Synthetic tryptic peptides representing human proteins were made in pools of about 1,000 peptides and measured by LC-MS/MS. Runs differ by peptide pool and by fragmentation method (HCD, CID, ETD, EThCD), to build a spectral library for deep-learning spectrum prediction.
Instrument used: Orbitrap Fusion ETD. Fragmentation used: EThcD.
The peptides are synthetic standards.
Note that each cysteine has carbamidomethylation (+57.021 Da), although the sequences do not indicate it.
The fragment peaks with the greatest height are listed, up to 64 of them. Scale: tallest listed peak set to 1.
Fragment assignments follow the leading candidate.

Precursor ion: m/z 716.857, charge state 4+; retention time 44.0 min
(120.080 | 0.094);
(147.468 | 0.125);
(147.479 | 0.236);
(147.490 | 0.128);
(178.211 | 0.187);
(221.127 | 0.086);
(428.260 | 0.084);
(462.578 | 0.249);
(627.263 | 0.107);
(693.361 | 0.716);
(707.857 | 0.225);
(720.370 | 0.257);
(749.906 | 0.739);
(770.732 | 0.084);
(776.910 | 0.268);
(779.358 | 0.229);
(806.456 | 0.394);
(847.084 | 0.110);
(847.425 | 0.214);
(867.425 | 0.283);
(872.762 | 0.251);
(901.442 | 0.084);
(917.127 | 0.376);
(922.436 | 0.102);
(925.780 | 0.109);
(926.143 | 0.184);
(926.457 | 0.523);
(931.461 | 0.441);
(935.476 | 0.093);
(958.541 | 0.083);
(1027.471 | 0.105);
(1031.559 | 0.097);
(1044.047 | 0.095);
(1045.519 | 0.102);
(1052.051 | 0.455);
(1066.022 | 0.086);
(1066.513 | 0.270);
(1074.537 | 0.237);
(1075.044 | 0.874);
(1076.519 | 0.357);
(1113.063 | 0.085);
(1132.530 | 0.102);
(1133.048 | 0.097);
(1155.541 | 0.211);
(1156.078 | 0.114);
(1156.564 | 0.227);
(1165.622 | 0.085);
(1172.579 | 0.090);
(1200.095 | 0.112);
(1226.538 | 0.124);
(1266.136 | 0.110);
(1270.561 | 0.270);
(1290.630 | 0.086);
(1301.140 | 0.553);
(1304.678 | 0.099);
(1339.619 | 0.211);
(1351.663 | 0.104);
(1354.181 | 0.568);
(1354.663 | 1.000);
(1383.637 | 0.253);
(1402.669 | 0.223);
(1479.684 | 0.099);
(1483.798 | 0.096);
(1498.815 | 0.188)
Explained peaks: 1031.559: y9, 693.361: y12++, 462.578: y12+++, 1498.815: y13, 749.906: y13++, 806.456: y14++, 1052.051: y18++, 872.762: y23+++, 958.541: z8, 1044.047: z18++, 1156.078: z20++, 867.425: z23+++, 627.263: b11++, 1479.684: b13, 1066.513: b19++, 779.358: c7, 1027.471: c9, 1155.541: c10, 1270.561: c11, 1383.637: c12, 1075.044: c19++, 1132.530: c20++, 1354.181: c24++, 1483.798: z13+H, 221.127: a2, 120.080: imm F
Assignment: FTAMSSHFTQDLLPEQGIQDAFPKR, probability 99%
Calculated mass: 2863.3963 Da
Matched intensity: 47%
Bonds covered: 13 of 24
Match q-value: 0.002
Precursor neutral mass: 2863.399 Da
Order not shown by the fragments: F1-T2, A3-S5, S6-H7, F8-T9, P14-Q16, I18-Q19, A21-K24